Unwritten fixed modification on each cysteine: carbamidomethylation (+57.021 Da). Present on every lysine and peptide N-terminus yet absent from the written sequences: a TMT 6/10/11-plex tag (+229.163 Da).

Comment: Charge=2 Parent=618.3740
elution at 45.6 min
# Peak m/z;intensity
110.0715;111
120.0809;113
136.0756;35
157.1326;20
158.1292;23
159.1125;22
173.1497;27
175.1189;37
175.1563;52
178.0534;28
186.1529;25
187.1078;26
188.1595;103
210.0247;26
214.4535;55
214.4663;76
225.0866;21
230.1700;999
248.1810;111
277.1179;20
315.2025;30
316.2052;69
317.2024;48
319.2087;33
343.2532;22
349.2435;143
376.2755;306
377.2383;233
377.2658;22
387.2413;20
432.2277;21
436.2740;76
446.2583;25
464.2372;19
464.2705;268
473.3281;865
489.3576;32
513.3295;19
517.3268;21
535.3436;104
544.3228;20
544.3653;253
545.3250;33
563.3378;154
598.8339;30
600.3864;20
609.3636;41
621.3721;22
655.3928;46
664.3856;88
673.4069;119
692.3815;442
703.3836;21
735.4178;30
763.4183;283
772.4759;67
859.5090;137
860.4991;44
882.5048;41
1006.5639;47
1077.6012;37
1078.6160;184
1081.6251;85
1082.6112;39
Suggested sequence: FSVEAPK
Estimated probability: 99%
Lower-ranked matches: none found
Formula: C52[13C]8H96N10[15N]2O15 | Error: +0.6 ppm | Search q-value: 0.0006
Interpreted peaks:
mz,ion
120.0809,immonium F
159.1125,int SV-CO
187.1078,int SV
230.1700,whole tag
349.2435,a1
376.2755,y1
377.2383,b1
436.2740,a2
446.2583,b2-H2O
464.2705,b2
473.3281,y2
535.3436,a3
544.3653,y3
545.3250,b3-H2O
563.3378,b3
609.3636,precursor-H2O²⁺
655.3928,y4-H2O
664.3856,a4
673.4069,y4
692.3815,b4
763.4183,b5
772.4759,y5
859.5090,y6

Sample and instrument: The peptides result from digestion with trypsin.